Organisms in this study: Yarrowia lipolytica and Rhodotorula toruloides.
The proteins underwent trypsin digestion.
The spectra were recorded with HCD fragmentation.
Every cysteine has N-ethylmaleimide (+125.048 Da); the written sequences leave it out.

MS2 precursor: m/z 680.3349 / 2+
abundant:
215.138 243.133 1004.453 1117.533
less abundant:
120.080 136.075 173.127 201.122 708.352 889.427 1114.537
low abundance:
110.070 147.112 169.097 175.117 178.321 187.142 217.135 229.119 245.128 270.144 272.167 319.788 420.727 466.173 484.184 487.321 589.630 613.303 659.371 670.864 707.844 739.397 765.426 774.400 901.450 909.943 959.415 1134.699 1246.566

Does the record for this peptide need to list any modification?
Nope.

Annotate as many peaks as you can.
* 147.11 = y1 +K
* 487.32 = y4 +NLL
* 659.37 = y6 +GD
* 774.40 = y7 +D
* 889.43 = y8 +D
* 1004.45 = y9 +D
* 1117.53 = y10 +I
* 1246.57 = y11 +E
* 243.13 = b2 +LE
* 215.14 = a2
* 201.12 = internal-ID-CO
* 229.12 = internal-ID

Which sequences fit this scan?
LEIDDDGDNLLK, 99%